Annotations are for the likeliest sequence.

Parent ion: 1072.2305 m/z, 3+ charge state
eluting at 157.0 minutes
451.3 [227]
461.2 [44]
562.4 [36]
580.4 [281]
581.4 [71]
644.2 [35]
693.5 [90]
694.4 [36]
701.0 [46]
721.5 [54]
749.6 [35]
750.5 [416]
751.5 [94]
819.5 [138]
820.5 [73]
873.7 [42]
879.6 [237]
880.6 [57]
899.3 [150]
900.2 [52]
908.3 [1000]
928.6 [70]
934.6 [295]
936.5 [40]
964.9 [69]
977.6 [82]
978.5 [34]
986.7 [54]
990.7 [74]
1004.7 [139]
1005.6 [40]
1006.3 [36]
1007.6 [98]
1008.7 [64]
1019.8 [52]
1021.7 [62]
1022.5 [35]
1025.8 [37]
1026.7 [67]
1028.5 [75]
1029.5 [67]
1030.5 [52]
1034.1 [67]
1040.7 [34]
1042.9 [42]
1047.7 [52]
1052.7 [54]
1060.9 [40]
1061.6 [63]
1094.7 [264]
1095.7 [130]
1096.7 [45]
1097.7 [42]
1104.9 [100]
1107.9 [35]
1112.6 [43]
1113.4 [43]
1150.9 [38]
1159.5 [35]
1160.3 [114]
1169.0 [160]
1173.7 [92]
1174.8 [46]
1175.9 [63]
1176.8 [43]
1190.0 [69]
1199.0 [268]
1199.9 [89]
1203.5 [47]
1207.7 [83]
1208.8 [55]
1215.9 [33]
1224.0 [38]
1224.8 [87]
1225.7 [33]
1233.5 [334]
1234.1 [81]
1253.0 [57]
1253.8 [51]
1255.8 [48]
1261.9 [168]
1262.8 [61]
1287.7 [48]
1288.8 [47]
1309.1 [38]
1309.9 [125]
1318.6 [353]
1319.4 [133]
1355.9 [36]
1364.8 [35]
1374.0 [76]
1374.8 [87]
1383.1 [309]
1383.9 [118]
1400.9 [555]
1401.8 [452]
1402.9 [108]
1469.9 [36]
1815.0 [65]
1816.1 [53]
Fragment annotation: y1 at 451.3, y2-H2O at 562.4, y2 at 580.4, y2 iso1 at 581.4, y3 at 693.5, y3 iso1 at 694.4, b14^2+ at 701.0, b15^2+ at 749.6, y4 at 750.5, y4 iso1 at 751.5, b8 at 819.5, b8 iso1 at 820.5, b17^2+ at 873.7, y5 at 879.6, y5 iso1 at 880.6, y13^2+ at 908.3, y24^3+ at 977.6, b19^2+ at 1004.7, y6 at 1007.6, y6 iso1 at 1008.7, y15^2+ at 1021.7, y7 at 1094.7, y7 iso1 at 1095.7, b21^2+ at 1104.9, b22^2+ at 1169.0, b12 at 1173.7, b12 iso1 at 1174.8, y19^2+ at 1199.0, y8 at 1207.7, y8 iso1 at 1208.8, b23^2+ at 1233.5, b24^2+ at 1261.9, b13 at 1287.7, b13 iso1 at 1288.8, b25^2+ at 1318.6, b26^2+ at 1383.1, y23^2+ at 1400.9, y10 at 1469.9, y13 at 1815.0, y13 iso1 at 1816.1
Possible sequences:
1. DGIEPGHIPGTVNIPFTDFLSQEGLEK(tmtpro) - 0.99
Theoretical neutral mass: 3213.6518 Da
Backbone bonds with an ion: 16 of 26
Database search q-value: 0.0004
From protein: 3-mercaptopyruvate sulfurtransferase (MPST, P25325)
Observed mass: 3213.670 Da
Order taken from the database: D1-I3, P5-I8, P9-V12, F16-T17, D18-F19

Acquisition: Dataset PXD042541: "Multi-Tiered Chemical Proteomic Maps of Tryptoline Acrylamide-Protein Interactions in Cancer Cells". Material from Homo sapiens was analysed. Sample conditions: strain: Ramos; material: cells. Proteins were proteolysed with trypsin. These are CID spectra. MS2 resolution: low (0.5 m/z tolerance).